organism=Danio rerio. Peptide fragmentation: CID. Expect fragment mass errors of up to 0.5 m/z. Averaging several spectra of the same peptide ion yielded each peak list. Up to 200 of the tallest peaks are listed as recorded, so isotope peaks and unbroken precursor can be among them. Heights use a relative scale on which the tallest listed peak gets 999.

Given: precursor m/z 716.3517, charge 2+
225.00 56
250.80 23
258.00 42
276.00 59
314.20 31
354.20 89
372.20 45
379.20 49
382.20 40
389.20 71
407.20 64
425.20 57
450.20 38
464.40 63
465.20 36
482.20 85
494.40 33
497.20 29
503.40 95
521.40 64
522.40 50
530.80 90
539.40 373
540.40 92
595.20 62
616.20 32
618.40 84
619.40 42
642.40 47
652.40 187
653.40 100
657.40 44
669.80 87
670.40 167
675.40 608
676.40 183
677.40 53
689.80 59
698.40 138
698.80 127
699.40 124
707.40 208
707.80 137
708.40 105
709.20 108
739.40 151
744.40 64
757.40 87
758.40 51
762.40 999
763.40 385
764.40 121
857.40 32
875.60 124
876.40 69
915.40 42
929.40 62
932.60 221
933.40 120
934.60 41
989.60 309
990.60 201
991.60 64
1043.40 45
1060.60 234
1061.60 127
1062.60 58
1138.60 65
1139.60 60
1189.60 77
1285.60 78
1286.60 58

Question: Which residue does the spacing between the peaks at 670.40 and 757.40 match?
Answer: A gap of 87.00 fits serine (S), residue mass 87.03.

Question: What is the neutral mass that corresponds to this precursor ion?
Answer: 1430.689 Da, which is the difference m/z − 1.00728 multiplied by 2.

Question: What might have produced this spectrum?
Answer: ELEAGGLSGDNLEK (high)

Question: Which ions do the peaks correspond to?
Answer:
y7: 762.40
y6: 675.40
y7 iso1: 763.40
b6-H2O: 539.40
y10: 989.60
y11: 1060.60
y9: 932.60
precursor-H2O++: 707.40
y10 iso1: 990.60
b7-H2O: 652.40
y6 iso1: 676.40
b7: 670.40
b8-H2O: 739.40
y11 iso1: 1061.60
y8: 875.60
y9 iso1: 933.40
b7-H2O iso1: 653.40
y4: 503.40
b6-H2O iso1: 540.40
y11++: 530.80
b3-H2O: 354.20
b8: 757.40
b5-H2O: 482.20
y5: 618.40
b13: 1285.60
y12: 1189.60
y3: 389.20
y8 iso1: 876.40
b12-H2O: 1138.60
y7-H2O: 744.40
b10: 929.40
b13 iso1: 1286.60
b4-H2O: 425.20
b8 iso1: 758.40
a7: 642.40
y6-H2O: 657.40
y5 iso1: 619.40

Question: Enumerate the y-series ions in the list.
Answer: y3, y4, y5, y6, y7, y8, y9, y10, y11 and y12.